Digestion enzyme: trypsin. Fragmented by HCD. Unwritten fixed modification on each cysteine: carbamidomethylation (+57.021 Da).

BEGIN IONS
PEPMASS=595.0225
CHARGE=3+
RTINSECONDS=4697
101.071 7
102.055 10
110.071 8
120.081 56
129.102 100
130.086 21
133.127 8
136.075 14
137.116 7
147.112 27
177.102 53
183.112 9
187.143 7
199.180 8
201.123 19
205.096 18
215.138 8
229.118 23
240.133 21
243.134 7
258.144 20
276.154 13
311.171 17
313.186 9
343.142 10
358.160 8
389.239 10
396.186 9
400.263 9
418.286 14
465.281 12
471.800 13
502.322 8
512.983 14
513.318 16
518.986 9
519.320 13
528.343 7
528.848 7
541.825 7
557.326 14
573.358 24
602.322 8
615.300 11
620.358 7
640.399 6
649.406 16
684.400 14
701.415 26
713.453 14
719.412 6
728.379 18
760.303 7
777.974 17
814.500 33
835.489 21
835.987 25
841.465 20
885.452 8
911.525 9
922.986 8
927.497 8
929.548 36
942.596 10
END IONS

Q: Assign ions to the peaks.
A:
147.112  y1
276.154  y2
389.239  y3
502.322  y4
573.358  y5
701.415  y6
814.500  y7
942.596  y8
471.800  y8(2+)
528.343  y9(2+)
649.406  y11(2+)
713.453  y12(2+)
777.974  y13(2+)
518.986  y13(3+)
835.489  y14(2+)
557.326  y14(3+)
229.118  b2
358.160  b3
615.300  b5
728.379  b6
841.465  b7
541.825  b9(2+)
129.102  y1-H2O
130.086  y1-NH3
258.144  y2-H2O
640.399  y11-H2O(2+)
201.123  a2
313.186  internal LQA
101.071  immonium Q
102.055  immonium E
519.320  y13(3+)+i
528.848  y9(2+)+i
835.987  y14(2+)+i

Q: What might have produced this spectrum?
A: LDEKELLKLQALLEK [0.99]